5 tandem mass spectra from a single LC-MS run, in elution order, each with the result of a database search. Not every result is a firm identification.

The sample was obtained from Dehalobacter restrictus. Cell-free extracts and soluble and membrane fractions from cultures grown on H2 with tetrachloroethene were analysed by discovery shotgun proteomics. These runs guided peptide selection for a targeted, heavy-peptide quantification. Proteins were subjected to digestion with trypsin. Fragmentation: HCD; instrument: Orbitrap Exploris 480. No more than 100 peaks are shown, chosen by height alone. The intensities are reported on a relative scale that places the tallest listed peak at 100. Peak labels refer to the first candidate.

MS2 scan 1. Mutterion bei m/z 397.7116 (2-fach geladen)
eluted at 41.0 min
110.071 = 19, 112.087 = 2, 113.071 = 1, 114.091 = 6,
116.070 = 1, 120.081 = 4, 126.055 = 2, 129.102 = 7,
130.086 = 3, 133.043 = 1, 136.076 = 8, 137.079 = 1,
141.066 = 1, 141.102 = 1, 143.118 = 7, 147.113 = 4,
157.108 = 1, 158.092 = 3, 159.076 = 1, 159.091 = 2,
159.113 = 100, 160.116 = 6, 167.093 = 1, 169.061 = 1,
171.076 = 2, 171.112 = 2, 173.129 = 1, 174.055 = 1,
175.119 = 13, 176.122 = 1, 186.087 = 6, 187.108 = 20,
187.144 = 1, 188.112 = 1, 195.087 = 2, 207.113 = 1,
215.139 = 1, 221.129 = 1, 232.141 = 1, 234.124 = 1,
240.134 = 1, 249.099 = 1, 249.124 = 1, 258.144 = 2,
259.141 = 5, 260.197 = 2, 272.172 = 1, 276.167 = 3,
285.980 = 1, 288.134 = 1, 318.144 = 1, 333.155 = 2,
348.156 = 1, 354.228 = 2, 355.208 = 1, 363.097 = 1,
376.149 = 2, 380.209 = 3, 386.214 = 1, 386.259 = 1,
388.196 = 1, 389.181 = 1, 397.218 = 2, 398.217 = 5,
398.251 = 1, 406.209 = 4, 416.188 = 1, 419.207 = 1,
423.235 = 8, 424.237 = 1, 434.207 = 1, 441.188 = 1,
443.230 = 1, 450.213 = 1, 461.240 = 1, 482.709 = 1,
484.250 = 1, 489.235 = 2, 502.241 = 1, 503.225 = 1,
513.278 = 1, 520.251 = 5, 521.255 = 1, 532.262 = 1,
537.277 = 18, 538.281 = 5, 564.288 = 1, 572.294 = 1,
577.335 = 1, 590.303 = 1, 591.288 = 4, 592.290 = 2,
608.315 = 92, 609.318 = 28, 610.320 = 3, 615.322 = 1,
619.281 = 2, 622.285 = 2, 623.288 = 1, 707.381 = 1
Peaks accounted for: 175.119 is y1 | 276.167 is y2 | 423.235 is y3 | 537.277 is y4 | 608.315 is y5 | 707.381 is y6 | 187.108 is b2 | 258.144 is b3 | 157.108 is y1-H2O | 158.092 is y1-NH3 | 259.141 is y2-NH3 | 406.209 is y3-NH3 | 520.251 is y4-NH3 | 590.303 is y5-H2O | 591.288 is y5-NH3 | 240.134 is b3-H2O | 159.113 is a2 | 143.118 is VA-CO internal | 171.112 is VA internal | 186.087 is AN internal | 221.129 is FT-CO internal | 249.124 is FT internal | 333.155 is ANF internal | 434.207 is ANFT internal | 112.087 is imm R-NH3 | 120.081 is imm F | 160.116 is a2+i | 176.122 is y1+i | 188.112 is b2+i | 424.237 is y3+i | 521.255 is y4-NH3+i | 538.281 is y4+i | 592.290 is y5-NH3+i | 609.318 is y5+i | 610.320 is y5+2i
Sequence: SVANFTR (confidence 99%)
Organism: Dehalobacter restrictus

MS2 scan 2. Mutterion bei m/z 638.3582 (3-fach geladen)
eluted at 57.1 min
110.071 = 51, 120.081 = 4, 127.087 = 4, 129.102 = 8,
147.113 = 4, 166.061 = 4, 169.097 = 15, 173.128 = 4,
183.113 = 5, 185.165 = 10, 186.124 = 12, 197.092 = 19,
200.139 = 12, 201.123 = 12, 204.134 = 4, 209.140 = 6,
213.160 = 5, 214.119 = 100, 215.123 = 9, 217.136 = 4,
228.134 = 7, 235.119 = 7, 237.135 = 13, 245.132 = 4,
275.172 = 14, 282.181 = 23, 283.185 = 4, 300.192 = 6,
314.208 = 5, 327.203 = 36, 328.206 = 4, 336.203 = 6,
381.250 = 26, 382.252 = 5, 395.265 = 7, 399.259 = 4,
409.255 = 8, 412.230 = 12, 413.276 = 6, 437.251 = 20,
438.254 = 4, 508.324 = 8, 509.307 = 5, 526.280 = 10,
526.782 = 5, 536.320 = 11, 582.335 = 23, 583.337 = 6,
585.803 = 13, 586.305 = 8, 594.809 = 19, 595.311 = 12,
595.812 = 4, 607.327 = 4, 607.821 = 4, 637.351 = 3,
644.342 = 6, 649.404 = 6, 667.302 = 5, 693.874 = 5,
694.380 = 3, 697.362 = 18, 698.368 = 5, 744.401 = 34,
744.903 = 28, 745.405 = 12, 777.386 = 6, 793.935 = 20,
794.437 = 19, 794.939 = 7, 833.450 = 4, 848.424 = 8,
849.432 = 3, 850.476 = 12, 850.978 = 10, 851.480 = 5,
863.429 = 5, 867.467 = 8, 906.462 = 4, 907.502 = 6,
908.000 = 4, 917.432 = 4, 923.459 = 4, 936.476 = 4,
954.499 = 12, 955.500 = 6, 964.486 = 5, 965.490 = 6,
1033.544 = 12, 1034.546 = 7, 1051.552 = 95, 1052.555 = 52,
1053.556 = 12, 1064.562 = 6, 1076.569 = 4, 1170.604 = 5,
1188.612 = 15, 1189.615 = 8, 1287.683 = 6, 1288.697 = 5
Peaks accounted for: 147.113 is y1 | 204.134 is y2 | 275.172 is y3 | 412.230 is y4 | 582.335 is y6 | 697.362 is y7 | 867.467 is y9 | 954.499 is y10 | 1051.552 is y11 | 526.280 is y11^2 | 1188.612 is y12 | 594.809 is y12^2 | 1287.683 is y13 | 644.342 is y13^2 | 693.874 is y14^2 | 744.401 is y15^2 | 793.935 is y16^2 | 850.476 is y17^2 | 907.502 is y18^2 | 214.119 is b2 | 327.203 is b3 | 129.102 is y1-H2O | 1033.544 is y11-H2O | 1170.604 is y12-H2O | 585.803 is y12-H2O^2 | 197.092 is b2-NH3 | 509.307 is b5-H2O | 186.124 is a2 | 173.128 is VT-CO internal | 183.113 is VT-H2O internal | 185.165 is LV-CO internal | 200.139 is NL-CO internal | 201.123 is VT internal | 209.140 is VH-CO internal | 213.160 is LV internal | 228.134 is NL internal | 235.119 is HP internal | 237.135 is VH internal | 282.181 is VTV-H2O internal | 300.192 is VTV internal | 314.208 is LVT internal | 336.203 is VVH internal | 399.259 is VTVV internal | 413.276 is LVTV internal | 437.251 is TVVH internal | 110.071 is imm H | 215.123 is b2+i | 283.185 is VTV-H2O internal+i | 328.206 is b3+i | 438.254 is TVVH internal+i | 526.782 is y11^2+i | 583.337 is y6+i | 586.305 is y12-H2O^2+i | 595.311 is y12^2+i | 595.812 is y12^2+2i | 694.380 is y14^2+i | 698.368 is y7+i | 744.903 is y15^2+i | 745.405 is y15^2+2i | 794.437 is y16^2+i | 794.939 is y16^2+2i | 850.978 is y17^2+i | 851.480 is y17^2+2i | 908.000 is y18^2+i | 955.500 is y10+i | 1034.546 is y11-H2O+i | 1052.555 is y11+i | 1053.556 is y11+2i | 1189.615 is y12+i | 1288.697 is y13+i
Sequence: VNLVTVVHPSGLN(deam)GLHAGK (confidence 99%)
Organism: Dehalobacter restrictus

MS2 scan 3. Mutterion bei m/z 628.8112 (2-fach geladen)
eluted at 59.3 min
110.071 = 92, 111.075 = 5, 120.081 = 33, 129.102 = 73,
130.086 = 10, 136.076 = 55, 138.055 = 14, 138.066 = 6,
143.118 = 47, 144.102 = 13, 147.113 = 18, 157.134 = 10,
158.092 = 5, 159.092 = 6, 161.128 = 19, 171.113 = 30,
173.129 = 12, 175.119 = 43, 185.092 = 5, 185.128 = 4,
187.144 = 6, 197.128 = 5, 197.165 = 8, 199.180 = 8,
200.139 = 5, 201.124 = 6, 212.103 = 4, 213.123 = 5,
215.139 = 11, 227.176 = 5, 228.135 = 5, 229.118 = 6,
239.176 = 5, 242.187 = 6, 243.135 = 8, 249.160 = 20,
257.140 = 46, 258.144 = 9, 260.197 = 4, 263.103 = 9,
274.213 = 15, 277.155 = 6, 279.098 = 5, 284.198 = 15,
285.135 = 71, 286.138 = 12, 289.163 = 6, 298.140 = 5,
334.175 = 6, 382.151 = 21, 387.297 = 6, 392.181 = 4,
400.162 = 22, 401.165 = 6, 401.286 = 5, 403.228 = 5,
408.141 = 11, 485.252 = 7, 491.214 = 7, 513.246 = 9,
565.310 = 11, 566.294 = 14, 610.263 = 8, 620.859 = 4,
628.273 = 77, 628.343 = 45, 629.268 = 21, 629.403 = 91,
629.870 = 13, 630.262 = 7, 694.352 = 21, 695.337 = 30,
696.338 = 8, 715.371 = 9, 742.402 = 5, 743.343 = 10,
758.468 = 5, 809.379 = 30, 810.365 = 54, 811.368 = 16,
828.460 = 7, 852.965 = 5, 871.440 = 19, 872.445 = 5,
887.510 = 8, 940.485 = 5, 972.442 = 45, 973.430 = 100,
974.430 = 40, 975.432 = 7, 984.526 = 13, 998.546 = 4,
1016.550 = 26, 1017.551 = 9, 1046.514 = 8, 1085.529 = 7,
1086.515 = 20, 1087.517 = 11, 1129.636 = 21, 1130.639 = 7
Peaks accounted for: 175.119 is y1 | 403.228 is y3 | 566.294 is y4 | 695.337 is y5 | 810.365 is y6 | 973.430 is y7 | 1086.515 is y8 | 171.113 is b2 | 284.198 is b3 | 158.092 is y1-NH3 | 143.118 is a2 | 392.181 is IYD internal | 408.141 is YDE internal | 136.076 is imm Y | 696.338 is y5+i | 811.368 is y6+i | 974.430 is y7+i | 975.432 is y7+2i | 1087.517 is y8+i
Sequence: GLIYDEYIN(deam)R (confidence 75%); alternatively none of these (confidence 25%)

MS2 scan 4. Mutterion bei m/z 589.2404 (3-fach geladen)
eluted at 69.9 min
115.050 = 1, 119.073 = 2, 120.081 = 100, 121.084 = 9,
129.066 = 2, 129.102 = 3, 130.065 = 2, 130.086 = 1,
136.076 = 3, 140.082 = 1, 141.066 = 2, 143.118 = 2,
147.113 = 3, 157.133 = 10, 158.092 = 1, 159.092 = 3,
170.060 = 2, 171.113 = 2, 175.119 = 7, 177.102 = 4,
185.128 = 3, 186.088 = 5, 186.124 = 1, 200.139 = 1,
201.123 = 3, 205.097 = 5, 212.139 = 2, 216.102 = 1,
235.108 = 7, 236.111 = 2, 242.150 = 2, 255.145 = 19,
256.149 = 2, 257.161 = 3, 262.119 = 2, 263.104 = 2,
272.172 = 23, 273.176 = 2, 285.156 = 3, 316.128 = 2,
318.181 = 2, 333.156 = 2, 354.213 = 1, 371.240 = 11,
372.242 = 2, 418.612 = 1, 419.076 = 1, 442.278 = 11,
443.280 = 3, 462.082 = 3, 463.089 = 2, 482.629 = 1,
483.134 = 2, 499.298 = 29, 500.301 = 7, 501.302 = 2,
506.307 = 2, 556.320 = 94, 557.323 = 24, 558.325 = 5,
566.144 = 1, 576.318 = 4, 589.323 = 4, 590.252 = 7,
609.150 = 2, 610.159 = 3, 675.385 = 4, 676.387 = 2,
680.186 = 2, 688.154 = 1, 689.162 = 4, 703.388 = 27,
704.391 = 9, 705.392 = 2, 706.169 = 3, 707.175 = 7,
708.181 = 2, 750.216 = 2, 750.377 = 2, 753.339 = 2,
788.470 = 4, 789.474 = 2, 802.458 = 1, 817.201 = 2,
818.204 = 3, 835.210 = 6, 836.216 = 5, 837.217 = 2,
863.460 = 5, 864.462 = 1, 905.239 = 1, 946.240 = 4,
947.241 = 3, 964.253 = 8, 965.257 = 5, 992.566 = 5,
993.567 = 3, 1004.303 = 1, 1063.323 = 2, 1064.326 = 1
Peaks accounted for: 175.119 is y1 | 272.172 is y2 | 371.240 is y3 | 186.124 is y3^2 | 442.278 is y4 | 499.298 is y5 | 556.320 is y6 | 703.388 is y7 | 802.458 is y8 | 263.104 is b2 | 706.169 is b5 | 835.210 is b6 | 964.253 is b7 | 1063.323 is b8 | 158.092 is y1-NH3 | 255.145 is y2-NH3 | 354.213 is y3-NH3 | 688.154 is b5-H2O | 817.201 is b6-H2O | 946.240 is b7-H2O | 235.108 is a2 | 115.050 is GG internal | 129.066 is GA internal | 143.118 is AV-CO internal | 171.113 is AV internal | 177.102 is FG-CO internal | 186.088 is GGA internal | 205.097 is FG internal | 262.119 is FN internal | 285.156 is GGAV internal | 333.156 is FGGA internal | 120.081 is imm F | 121.084 is imm F+i | 236.111 is a2+i | 256.149 is y2-NH3+i | 273.176 is y2+i | 372.242 is y3+i | 443.280 is y4+i | 500.301 is y5+i | 501.302 is y5+2i | 557.323 is y6+i | 558.325 is y6+2i | 704.391 is y7+i | 705.392 is y7+2i | 836.216 is b6+i | 837.217 is b6+2i | 947.241 is b7-H2O+i | 965.257 is b7+i | 1064.326 is b8+i
Sequence: DFEFNEEVFGGAVPR + an iron(III) ion in place of three protons (+52.911 Da) (site open) (confidence 90%)
Organism: Dehalobacter restrictus

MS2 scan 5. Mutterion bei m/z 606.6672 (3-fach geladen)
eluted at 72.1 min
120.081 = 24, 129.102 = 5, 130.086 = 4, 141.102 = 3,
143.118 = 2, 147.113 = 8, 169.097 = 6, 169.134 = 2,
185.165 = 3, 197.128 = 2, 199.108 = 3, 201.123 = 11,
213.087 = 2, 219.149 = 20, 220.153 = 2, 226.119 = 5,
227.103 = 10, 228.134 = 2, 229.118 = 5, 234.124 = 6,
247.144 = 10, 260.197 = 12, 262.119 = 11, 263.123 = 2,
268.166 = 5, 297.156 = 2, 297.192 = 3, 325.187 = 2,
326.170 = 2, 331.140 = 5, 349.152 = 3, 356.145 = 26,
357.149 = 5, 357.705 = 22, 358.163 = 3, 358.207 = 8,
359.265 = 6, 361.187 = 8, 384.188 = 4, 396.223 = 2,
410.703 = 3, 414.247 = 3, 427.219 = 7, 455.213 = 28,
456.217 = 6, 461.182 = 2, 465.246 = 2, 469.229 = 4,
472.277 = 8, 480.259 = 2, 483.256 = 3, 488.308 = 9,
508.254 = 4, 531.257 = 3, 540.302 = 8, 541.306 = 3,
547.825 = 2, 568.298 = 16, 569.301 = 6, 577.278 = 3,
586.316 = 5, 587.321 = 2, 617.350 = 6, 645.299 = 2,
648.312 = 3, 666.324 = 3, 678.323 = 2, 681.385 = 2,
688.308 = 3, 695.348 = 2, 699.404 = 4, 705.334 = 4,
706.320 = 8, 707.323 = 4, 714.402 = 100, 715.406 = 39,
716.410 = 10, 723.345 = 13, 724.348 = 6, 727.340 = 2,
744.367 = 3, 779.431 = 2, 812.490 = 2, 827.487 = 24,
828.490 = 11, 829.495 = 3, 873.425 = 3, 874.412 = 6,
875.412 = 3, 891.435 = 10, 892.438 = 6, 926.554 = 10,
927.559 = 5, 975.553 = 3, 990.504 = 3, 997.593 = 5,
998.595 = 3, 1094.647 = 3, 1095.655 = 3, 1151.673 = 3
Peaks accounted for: 147.113 is y1 | 260.197 is y2 | 359.265 is y3 | 488.308 is y4 | 617.350 is y5 | 714.402 is y6 | 357.705 is y6^2 | 827.487 is y7 | 414.247 is y7^2 | 926.554 is y8 | 997.593 is y9 | 1094.647 is y10 | 547.825 is y10^2 | 1151.673 is y11 | 247.144 is b2 | 361.187 is b3 | 508.254 is b4 | 666.324 is b6 | 723.345 is b7 | 891.435 is b9 | 990.504 is b10 | 129.102 is y1-H2O | 130.086 is y1-NH3 | 577.278 is b5-H2O | 648.312 is b6-H2O | 705.334 is b7-H2O | 706.320 is b7-NH3 | 873.425 is b9-H2O | 874.412 is b9-NH3 | 219.149 is a2 | 480.259 is a4 | 695.348 is a7 | 141.102 is PA-CO internal | 169.097 is PA internal | 199.108 is PE-CO internal | 201.123 is EV-CO internal | 226.119 is AGP internal | 227.103 is PE internal | 229.118 is EV internal | 234.124 is FN-CO internal | 262.119 is FN internal | 268.166 is PAV internal | 297.156 is AGPA internal | 325.187 is GPAV internal | 331.140 is NFS-H2O internal | 349.152 is NFS internal | 356.145 is PEE internal | 358.163 is EEV internal | 455.213 is PEEV internal | 469.229 is LPEE internal | 568.298 is PEEVL internal | 120.081 is imm F | 220.153 is a2+i | 263.123 is FN internal+i | 357.149 is PEE internal+i | 358.207 is y6^2+i | 456.217 is PEEV internal+i | 569.301 is PEEVL internal+i | 707.323 is b7-NH3+i | 715.406 is y6+i | 716.410 is y6+2i | 724.348 is b7+i | 828.490 is y7+i | 829.495 is y7+2i | 875.412 is b9-NH3+i | 892.438 is b9+i | 927.559 is y8+i | 998.595 is y9+i | 1095.655 is y10+i
Sequence: VFNFSAGPAVLPEEVLK via the M+1 peak (confidence 99%)
Organism: Dehalobacter restrictus